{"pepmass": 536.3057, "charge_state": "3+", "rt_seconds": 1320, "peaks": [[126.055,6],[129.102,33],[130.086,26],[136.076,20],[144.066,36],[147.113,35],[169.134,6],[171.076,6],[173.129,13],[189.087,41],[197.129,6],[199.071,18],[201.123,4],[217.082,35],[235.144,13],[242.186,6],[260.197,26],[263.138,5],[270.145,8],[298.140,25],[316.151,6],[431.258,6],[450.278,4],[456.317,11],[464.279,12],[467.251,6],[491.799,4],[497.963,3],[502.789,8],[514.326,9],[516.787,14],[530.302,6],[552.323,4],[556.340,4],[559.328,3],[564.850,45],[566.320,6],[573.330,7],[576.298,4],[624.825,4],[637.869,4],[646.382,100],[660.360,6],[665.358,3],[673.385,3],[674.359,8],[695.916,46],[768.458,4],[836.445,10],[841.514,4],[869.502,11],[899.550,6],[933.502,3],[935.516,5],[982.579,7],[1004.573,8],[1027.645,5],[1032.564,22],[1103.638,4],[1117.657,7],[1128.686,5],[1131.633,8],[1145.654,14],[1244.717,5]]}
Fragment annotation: [(147.113, "y1 +K"), (260.197, "y2 +L"), (456.317, "y4 +PV"), (899.550, "y8"), (450.278, "y8^2"), (1027.645, "y9 +K"), (514.326, "y9^2"), (1128.686, "y10 +T"), (564.850, "y10^2"), (646.382, "y11^2 +Y"), (431.258, "y11^3"), (695.916, "y12^2 +V"), (464.279, "y12^3"), (497.963, "y13^3 +T"), (217.082, "b2 +DT"), (316.151, "b3 +V"), (576.298, "b10^2"), (624.825, "b11^2 +P"), (674.359, "b12^2 +V"), (129.102, "y1-18"), (130.086, "y1-17"), (242.186, "y2-18"), (556.340, "y10-17^2"), (637.869, "y11-17^2"), (199.071, "b2-18"), (298.140, "b3-18"), (665.358, "b12-18^2"), (189.087, "a2"), (530.302, "parent-18^3"), (169.134, "int PV-28"), (173.129, "int TV-28"), (197.129, "int PV"), (201.123, "int TV"), (235.144, "int VY-28"), (263.138, "int VY"), (136.076, "immonium Y")]
Interpretation: DTVYTKGRVMPVLK (prob. 0.99)
PTMs: none
Calculated monoisotopic mass: 1605.8912 Da
Mass error: +2.5 ppm
Backbone bonds with an ion: 10 of 13
Protein's organism: Homo sapiens
Observed mass: 1605.895 Da

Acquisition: Organism(s): Homo sapiens. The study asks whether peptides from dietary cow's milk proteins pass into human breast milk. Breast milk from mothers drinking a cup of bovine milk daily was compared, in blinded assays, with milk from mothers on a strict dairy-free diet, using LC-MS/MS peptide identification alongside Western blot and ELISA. The sample: material: breast milk. The digest was prepared with trypsin. Fragmentation: HCD.